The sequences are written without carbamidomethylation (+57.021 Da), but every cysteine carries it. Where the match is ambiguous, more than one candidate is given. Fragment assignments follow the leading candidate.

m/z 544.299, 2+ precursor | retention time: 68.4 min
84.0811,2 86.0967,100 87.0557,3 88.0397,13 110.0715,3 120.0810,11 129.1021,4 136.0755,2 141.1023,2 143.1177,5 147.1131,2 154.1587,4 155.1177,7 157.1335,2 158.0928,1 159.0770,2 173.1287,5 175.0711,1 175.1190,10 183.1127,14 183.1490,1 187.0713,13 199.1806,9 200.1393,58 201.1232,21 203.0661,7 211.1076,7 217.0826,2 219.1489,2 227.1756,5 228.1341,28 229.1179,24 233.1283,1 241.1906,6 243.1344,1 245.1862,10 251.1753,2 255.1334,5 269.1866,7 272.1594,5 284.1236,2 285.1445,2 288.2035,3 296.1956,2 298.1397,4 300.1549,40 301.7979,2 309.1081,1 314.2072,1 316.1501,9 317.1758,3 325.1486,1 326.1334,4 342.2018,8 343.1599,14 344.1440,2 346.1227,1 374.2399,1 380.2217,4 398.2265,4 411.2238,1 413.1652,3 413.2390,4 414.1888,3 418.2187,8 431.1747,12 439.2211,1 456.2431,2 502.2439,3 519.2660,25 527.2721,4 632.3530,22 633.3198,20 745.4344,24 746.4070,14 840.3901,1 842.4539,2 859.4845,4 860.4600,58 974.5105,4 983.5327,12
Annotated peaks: y1 +R (175.1190) | y3 +GW (418.2187) | y4 +T (519.2660) | y5 +L (632.3530) | y6 +L (745.4344) | y7 +D (860.4600) | b2 +NL (228.1341) | b3 +D (343.1599) | b4 +L (456.2431) | y1-17 (158.0928) | y4-17 (502.2439) | y7-18 (842.4539) | b2-17 (211.1076) | b3-18 (325.1486) | b3-17 (326.1334) | b4-17 (439.2211) | a1 (87.0557) | a2 (200.1393) | internal-TG (159.0770) | internal-LL-28 (199.1806) | internal-LD-28 (201.1232) | internal-LL (227.1756) | internal-LD (229.1179) | internal-LTG (272.1594) | internal-LDL (342.2018) | immonium L/I (86.0967) | immonium D (88.0397)
Matches:
1. NLDLLTGWR, 0.99
Mods: none
Bonds covered: 6 of 8
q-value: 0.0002

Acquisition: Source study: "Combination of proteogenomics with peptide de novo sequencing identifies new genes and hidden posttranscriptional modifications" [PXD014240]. The material is from Sordaria macrospora. Sample details: strain: R19027 (wild type); genotype: wild type; genome: PRJNA391581; material: mycelium; time: 7 days; medium: BMM liquid medium; method: trypsin digestion, pH 8. The enzyme used for digestion was trypsin.